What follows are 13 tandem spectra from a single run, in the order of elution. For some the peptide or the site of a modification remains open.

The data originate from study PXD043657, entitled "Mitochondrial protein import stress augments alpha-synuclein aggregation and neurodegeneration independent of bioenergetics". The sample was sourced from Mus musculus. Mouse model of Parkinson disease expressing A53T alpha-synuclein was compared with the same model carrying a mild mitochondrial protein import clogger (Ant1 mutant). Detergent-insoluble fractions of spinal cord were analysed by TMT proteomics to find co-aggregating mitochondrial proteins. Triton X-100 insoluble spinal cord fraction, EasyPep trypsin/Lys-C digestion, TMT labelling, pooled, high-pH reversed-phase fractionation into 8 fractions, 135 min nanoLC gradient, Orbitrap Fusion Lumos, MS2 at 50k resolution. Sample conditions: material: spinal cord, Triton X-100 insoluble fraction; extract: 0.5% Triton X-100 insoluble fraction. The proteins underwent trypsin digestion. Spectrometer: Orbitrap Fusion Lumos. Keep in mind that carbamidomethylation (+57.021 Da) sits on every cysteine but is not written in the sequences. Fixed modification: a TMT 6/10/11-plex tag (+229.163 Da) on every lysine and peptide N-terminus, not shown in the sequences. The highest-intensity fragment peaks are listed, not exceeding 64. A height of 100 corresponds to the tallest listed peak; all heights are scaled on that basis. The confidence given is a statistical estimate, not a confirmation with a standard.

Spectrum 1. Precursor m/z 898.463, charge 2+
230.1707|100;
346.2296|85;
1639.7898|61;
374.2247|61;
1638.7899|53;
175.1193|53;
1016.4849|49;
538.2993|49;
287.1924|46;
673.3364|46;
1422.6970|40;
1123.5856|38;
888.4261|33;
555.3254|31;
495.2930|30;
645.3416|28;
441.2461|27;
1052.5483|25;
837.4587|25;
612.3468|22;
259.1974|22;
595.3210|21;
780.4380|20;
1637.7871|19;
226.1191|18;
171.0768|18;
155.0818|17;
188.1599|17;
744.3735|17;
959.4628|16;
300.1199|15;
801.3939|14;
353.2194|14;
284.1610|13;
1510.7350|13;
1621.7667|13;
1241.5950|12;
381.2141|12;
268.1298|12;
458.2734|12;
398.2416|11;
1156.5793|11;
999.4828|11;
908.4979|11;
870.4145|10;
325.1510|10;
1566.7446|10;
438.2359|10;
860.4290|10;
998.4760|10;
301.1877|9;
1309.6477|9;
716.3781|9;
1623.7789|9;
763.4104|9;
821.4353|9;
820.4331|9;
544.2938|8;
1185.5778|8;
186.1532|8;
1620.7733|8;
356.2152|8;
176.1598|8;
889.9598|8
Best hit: GSP(ox)GEAGSAGPAGPP(ox)GLR (confidence 75%)
Precursor neutral mass: 1794.911 Da
Matched peaks: 175.1193 y1, 458.2734 y4, 555.3254 y5, 612.3468 y6, 780.4380 y8, 837.4587 y9, 908.4979 y10, 1052.5483 y12, 1123.5856 y13, 1309.6477 y15, 1422.6970 y16, 287.1924 b1, 374.2247 b2, 544.2938 b4, 673.3364 b5, 744.3735 b6, 801.3939 b7, 888.4261 b8, 959.4628 b9, 1016.4849 b10, 1241.5950 b13, 441.2461 y4-17, 538.2993 y5-17, 595.3210 y6-17, 763.4104 y8-17, 820.4331 y9-17, 356.2152 b2-18, 870.4145 b8-18, 998.4760 b10-18, 259.1974 a1, 346.2296 a2, 645.3416 a5, 716.3781 a6, 860.4290 a8, 155.0818 int(GP), 171.0768 int(P(ox)G), 226.1191 int(AGP), 268.1298 int(GPP(ox)), 284.1610 int(P(ox)GL), 300.1199 int(P(ox)GE), 325.1510 int(GPP(ox)G), 381.2141 int(PP(ox)GL), 230.1707 intact tag, 821.4353 y9-17 isotope, 999.4828 b10-18 isotope

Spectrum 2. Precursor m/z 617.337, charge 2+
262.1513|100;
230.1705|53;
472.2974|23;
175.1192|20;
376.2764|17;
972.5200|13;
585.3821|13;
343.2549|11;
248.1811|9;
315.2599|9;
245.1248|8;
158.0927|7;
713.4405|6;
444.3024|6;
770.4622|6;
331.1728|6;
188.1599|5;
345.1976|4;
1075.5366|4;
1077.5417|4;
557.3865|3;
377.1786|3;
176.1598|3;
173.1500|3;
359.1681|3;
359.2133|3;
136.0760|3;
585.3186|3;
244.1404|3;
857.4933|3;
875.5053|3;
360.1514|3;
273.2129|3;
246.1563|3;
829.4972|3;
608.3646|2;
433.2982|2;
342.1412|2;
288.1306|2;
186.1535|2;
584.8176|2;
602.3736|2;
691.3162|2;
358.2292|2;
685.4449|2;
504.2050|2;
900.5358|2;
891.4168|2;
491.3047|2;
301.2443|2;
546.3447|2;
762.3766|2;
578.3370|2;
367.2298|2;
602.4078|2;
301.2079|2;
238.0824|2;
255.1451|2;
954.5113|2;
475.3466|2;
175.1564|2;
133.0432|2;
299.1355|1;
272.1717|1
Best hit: LELQGSN(deam)SR (confidence 99%)
Modifications: deamidation on N7; Precursor neutral mass: 1232.659 Da
Matched peaks: 175.1192 y1, 262.1513 y2, 377.1786 y3, 762.3766 y7, 891.4168 y8, 343.2549 b1, 472.2974 b2, 585.3821 b3, 713.4405 b4, 770.4622 b5, 857.4933 b6, 972.5200 b7, 158.0927 y1-17, 244.1404 y2-18, 245.1248 y2-17, 359.1681 y3-18, 360.1514 y3-17, 504.2050 y5-17, 954.5113 b7-18, 315.2599 a1, 444.3024 a2, 557.3865 a3, 685.4449 a4, 829.4972 a6, 230.1705 intact tag

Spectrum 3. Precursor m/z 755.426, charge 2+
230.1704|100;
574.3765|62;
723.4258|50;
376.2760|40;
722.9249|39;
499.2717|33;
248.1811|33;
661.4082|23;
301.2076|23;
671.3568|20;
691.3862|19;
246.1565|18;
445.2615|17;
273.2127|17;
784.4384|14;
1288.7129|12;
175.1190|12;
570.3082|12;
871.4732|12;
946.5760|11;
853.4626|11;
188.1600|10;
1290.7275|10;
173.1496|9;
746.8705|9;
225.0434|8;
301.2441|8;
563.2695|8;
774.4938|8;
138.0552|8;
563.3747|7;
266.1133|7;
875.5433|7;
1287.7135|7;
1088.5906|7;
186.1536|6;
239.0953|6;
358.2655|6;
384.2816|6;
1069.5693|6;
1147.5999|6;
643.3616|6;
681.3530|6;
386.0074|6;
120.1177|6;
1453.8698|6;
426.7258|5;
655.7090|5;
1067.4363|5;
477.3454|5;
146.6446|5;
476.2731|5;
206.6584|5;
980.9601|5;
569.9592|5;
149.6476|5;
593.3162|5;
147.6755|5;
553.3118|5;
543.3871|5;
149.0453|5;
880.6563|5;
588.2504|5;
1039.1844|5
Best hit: AM(ox)DATLSPTK via the M+1 peak (confidence 99%)
Modifications: oxidation on M2; Precursor neutral mass: 1508.837 Da (M+1 peak)
Matched peaks: 376.2760 y1, 574.3765 y3, 661.4082 y4, 774.4938 y5, 875.5433 y6, 946.5760 y7, 301.2076 b1, 563.2695 b3, 358.2655 y1-18, 499.2717 b3-64, 570.3082 b4-64, 671.3568 b5-64, 784.4384 b6-64, 871.4732 b7-64, 1069.5693 b9-64, 273.2127 a1, 722.9249 precursor-64^2+, 230.1704 intact tag, 723.4258 precursor-64^2+ isotope

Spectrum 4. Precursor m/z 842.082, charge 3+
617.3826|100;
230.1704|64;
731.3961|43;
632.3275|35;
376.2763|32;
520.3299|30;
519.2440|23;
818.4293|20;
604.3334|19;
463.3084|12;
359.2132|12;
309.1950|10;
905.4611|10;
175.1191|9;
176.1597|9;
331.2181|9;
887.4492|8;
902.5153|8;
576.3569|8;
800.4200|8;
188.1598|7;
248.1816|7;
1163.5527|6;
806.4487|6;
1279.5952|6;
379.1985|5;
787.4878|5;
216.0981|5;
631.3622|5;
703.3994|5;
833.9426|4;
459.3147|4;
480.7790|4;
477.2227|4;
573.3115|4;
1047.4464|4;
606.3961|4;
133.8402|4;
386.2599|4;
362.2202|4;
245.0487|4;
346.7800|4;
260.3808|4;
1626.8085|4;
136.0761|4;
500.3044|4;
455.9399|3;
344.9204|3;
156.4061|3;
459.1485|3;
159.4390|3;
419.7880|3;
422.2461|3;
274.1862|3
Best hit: ECLVSSSGNDNTEN(deam)GLPGSK (confidence 90%)
Modifications: deamidation on N14; Precursor neutral mass: 2523.224 Da
Matched peaks: 376.2763 y1, 463.3084 y2, 520.3299 y3, 617.3826 y4, 309.1950 y4^2+, 787.4878 y6, 902.5153 y7, 359.2132 b1, 519.2440 b2, 632.3275 b3, 731.3961 b4, 818.4293 b5, 905.4611 b6, 1163.5527 b9, 800.4200 b5-18, 887.4492 b6-18, 331.2181 a1, 604.3334 a3, 703.3994 a4, 216.0981 int(NT), 230.1704 intact tag

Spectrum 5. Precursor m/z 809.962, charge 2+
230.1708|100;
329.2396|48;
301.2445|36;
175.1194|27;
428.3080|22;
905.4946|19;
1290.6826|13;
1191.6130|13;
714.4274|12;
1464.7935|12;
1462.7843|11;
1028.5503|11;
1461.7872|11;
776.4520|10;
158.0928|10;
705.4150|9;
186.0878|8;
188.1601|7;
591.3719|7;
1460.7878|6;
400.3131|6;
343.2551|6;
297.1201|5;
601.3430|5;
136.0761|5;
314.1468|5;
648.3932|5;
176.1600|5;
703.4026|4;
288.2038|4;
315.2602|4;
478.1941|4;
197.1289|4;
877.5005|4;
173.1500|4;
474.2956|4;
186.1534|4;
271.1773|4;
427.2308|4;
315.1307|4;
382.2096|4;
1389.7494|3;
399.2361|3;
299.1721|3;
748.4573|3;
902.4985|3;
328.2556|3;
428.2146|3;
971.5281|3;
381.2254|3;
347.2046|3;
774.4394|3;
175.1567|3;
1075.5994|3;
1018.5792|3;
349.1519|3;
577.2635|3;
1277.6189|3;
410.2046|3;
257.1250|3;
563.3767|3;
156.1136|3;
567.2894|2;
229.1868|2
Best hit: VVYGGAEIGQQIR (confidence 99%)
Modifications: only the fixed ones; Precursor neutral mass: 1617.909 Da
Matched peaks: 175.1194 y1, 288.2038 y2, 601.3430 y5, 714.4274 y6, 971.5281 y9, 1028.5503 y10, 1191.6130 y11, 1290.6826 y12, 329.2396 b1, 428.3080 b2, 591.3719 b3, 648.3932 b4, 705.4150 b5, 776.4520 b6, 905.4946 b7, 1018.5792 b8, 1075.5994 b9, 158.0928 y1-17, 271.1773 y2-17, 399.2361 y3-17, 301.2445 a1, 400.3131 a2, 563.3767 a3, 748.4573 a6, 877.5005 a7, 186.0878 int(GQ), 257.1250 int(QQ), 299.1721 int(IGQ), 314.1468 int(GQQ), 315.1307 int(GGAE), 349.1519 int(YGGA), 427.2308 int(IGQQ), 428.2146 int(EIGQ), 136.0761 immonium Y, 230.1708 intact tag

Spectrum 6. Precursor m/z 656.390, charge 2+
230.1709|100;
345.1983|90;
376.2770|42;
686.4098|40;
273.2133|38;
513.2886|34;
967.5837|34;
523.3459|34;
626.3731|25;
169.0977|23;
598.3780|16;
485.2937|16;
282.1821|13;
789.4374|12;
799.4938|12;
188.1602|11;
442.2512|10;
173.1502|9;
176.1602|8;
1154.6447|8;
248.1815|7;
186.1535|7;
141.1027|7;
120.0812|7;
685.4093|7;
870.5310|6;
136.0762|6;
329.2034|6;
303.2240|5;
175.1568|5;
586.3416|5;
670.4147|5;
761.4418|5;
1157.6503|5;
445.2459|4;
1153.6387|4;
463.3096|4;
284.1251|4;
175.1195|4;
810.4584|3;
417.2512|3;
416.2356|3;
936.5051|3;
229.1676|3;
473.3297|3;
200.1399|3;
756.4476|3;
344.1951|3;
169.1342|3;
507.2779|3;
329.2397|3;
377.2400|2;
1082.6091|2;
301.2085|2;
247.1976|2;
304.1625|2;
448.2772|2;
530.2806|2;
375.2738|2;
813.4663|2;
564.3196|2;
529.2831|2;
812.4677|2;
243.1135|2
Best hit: DPAIYFK (confidence 99%)
Modifications: only the fixed ones; Precursor neutral mass: 1310.765 Da
Matched peaks: 376.2770 y1, 523.3459 y2, 686.4098 y3, 799.4938 y4, 870.5310 y5, 967.5837 y6, 345.1983 b1, 442.2512 b2, 513.2886 b3, 626.3731 b4, 789.4374 b5, 936.5051 b6, 485.2937 a3, 598.3780 a4, 761.4418 a5, 141.1027 int(PA-28), 169.0977 int(PA), 282.1821 int(PAI), 445.2459 int(PAIY), 120.0812 immonium F, 136.0762 immonium Y, 230.1709 intact tag

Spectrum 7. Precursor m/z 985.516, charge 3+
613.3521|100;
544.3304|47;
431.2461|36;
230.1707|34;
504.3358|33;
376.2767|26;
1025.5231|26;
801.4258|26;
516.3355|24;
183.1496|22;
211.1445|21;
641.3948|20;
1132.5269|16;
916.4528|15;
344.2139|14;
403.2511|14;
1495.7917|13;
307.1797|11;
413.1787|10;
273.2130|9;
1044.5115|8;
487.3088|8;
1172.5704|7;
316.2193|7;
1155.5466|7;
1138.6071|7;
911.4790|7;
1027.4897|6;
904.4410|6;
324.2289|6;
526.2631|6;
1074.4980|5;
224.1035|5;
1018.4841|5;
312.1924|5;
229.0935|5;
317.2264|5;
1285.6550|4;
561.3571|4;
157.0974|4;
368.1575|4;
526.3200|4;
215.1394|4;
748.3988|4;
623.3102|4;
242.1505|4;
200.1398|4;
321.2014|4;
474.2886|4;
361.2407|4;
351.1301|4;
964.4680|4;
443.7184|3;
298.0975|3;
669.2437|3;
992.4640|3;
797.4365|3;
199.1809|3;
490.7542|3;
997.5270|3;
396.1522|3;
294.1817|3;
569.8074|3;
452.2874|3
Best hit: NSLCP(ox)SGGNILTPLLQQDCHQK (confidence 75%)
Precursor neutral mass: 2953.526 Da
Matched peaks: 376.2767 y1, 504.3358 y2, 641.3948 y3, 321.2014 y3^2+, 801.4258 y4, 916.4528 y5, 1044.5115 y6, 1172.5704 y7, 1285.6550 y8, 1495.7917 y10, 748.3988 y10^2+, 344.2139 b1, 431.2461 b2, 544.3304 b3, 904.4410 b6, 1018.4841 b8, 1132.5269 b9, 487.3088 y2-17, 1027.4897 y6-17, 1155.5466 y7-17, 526.3200 b3-18, 316.2193 a1, 403.2511 a2, 516.3355 a3, 183.1496 int(PL-28), 211.1445 int(PL), 215.1394 int(LT), 229.0935 int(GGN), 242.1505 int(LQ), 294.1817 int(LTP-18), 298.0975 int(CH), 312.1924 int(LTP), 324.2289 int(PLL), 452.2874 int(PLLQ), 230.1707 intact tag

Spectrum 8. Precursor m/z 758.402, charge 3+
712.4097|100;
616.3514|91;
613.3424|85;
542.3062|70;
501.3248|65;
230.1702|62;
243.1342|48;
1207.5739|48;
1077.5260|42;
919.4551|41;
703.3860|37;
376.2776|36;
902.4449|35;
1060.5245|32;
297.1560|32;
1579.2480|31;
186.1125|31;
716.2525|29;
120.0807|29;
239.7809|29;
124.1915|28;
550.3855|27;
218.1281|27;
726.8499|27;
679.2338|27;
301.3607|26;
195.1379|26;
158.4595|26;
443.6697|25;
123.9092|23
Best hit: SALN(deam)SESASELELVAPAQAR (confidence 90%)
Modifications: deamidation on N4; Precursor neutral mass: 2272.184 Da
Matched peaks: 542.3062 y5, 613.3424 y6, 712.4097 y7, 501.3248 b3, 616.3514 b4, 703.3860 b5, 919.4551 b7, 1077.5260 b9, 243.1342 int(EL), 297.1560 int(PAQ), 230.1702 intact tag

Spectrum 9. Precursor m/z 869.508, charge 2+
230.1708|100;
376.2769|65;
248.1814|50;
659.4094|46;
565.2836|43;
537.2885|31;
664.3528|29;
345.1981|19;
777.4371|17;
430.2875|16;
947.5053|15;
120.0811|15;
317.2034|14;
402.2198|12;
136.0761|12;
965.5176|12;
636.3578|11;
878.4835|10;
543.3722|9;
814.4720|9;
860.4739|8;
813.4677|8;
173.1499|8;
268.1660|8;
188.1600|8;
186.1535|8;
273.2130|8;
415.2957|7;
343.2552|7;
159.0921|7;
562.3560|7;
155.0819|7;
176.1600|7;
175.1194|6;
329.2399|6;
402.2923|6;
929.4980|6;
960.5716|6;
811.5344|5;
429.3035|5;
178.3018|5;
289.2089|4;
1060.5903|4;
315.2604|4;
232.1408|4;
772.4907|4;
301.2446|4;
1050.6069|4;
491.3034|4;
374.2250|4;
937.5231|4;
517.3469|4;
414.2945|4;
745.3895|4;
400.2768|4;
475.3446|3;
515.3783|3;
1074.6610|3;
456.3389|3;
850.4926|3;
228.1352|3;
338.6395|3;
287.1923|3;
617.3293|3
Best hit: DGYVLTSLPWK via the M+1 peak (confidence 99%)
Modifications: only the fixed ones; Precursor neutral mass: 1737.001 Da (M+1 peak)
Matched peaks: 376.2769 y1, 562.3560 y2, 659.4094 y3, 772.4907 y4, 960.5716 y6, 345.1981 b1, 402.2198 b2, 565.2836 b3, 664.3528 b4, 777.4371 b5, 878.4835 b6, 965.5176 b7, 947.5053 b7-18, 1060.5903 b8-18, 317.2034 a1, 374.2250 a2, 537.2885 a3, 636.3578 a4, 850.4926 a6, 937.5231 a7, 136.0761 immonium Y, 159.0921 immonium W, 230.1708 intact tag

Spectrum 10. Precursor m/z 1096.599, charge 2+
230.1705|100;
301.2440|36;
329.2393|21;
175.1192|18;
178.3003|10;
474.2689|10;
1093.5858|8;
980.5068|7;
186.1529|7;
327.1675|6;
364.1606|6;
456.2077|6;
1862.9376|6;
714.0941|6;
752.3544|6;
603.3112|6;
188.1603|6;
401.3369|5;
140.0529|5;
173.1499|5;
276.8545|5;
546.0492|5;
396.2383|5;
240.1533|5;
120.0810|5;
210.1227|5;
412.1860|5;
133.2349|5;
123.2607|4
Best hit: VPTGAESQVLLTYEEVAR via the M+1 peak (confidence 90%)
Modifications: only the fixed ones; Precursor neutral mass: 2191.183 Da (M+1 peak)
Matched peaks: 175.1192 y1, 474.2689 y4, 603.3112 y5, 980.5068 y8, 1093.5858 y9, 1862.9376 y17, 329.2393 b1, 301.2440 a1, 327.1675 int(PTGA), 456.2077 int(PTGAE), 230.1705 intact tag

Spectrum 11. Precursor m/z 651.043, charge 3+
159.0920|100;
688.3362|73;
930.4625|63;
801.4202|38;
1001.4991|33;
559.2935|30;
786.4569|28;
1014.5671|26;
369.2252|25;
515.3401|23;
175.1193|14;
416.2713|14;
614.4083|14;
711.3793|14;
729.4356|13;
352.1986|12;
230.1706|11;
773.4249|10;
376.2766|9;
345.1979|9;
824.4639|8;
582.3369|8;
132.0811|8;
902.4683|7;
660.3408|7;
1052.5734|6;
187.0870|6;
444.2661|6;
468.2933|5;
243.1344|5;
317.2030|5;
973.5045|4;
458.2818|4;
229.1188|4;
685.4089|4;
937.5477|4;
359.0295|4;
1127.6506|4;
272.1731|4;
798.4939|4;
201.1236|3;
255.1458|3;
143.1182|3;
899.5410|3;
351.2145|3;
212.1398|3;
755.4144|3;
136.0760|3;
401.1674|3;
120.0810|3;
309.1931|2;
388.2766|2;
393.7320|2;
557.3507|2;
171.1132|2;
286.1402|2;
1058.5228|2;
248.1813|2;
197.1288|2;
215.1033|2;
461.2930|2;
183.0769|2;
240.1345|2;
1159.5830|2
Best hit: SVVVN(deam)GIDLLENVPPR (confidence 99%)
Modifications: deamidation on N5; Precursor neutral mass: 1950.107 Da
Matched peaks: 175.1193 y1, 272.1731 y2, 369.2252 y3, 468.2933 y4, 582.3369 y5, 711.3793 y6, 824.4639 y7, 937.5477 y8, 1052.5734 y9, 317.2030 b1, 416.2713 b2, 515.3401 b3, 614.4083 b4, 729.4356 b5, 786.4569 b6, 899.5410 b7, 1014.5671 b8, 1127.6506 b9, 255.1458 y2-17, 351.2145 y3-18, 352.1986 y3-17, 388.2766 a2, 286.1402 int(N(deam)GI), 401.1674 int(N(deam)GID), 230.1706 intact tag

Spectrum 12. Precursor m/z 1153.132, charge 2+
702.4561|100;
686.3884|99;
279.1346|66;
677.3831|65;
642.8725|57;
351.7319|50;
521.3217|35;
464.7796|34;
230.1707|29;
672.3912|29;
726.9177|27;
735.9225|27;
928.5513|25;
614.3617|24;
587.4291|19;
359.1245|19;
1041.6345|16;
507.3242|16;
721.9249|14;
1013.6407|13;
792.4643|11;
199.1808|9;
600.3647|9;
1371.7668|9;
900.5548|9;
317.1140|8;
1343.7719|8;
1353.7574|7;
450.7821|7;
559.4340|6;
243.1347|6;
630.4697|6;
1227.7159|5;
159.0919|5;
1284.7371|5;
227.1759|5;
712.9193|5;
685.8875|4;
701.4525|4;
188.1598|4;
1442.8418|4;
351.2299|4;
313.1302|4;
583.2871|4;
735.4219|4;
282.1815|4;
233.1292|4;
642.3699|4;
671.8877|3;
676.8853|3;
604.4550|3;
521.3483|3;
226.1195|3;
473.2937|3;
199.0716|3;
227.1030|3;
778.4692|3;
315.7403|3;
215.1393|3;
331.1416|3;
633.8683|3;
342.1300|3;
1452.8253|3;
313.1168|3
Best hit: KDPELWGSVLLESNPY (confidence 99%)
Modifications: only the fixed ones; Precursor neutral mass: 2304.249 Da
Matched peaks: 279.1346 y2, 587.4291 b1, 702.4561 b2, 928.5513 b4, 1041.6345 b5, 1227.7159 b6, 1284.7371 b7, 1371.7668 b8, 686.3884 b8^2+, 735.9225 b9^2+, 792.4643 b10^2+, 1353.7574 b8-18, 677.3831 b8-18^2+, 1452.8253 b9-18, 726.9177 b9-18^2+, 559.4340 a1, 900.5548 a4, 1013.6407 a5, 1343.7719 a8, 199.1808 int(LL-28), 215.1393 int(EL-28), 227.1030 int(PE), 227.1759 int(LL), 243.1347 int(EL), 313.1302 int(WGS-18), 331.1416 int(WGS), 342.1300 int(DPE), 583.2871 int(PELWG), 159.0919 immonium W, 230.1707 intact tag

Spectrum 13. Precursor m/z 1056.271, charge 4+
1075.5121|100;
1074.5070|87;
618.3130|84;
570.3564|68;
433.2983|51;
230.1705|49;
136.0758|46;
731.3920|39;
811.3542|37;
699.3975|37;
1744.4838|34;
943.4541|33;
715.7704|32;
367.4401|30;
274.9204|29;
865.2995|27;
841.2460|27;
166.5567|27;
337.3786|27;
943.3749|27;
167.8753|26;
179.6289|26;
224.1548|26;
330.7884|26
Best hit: MQELNNDINLQQTVIYQASQALNCCVDEEHGK via the M+1 peak (confidence 60%)
Precursor neutral mass: 4221.055 Da (M+1 peak)
Matched peaks: 433.2983 y2, 570.3564 y3, 699.3975 y4, 943.4541 y6, 618.3130 b3, 731.3920 b4, 1074.5070 b7, 136.0758 immonium Y, 230.1705 intact tag, 1075.5121 b7 isotope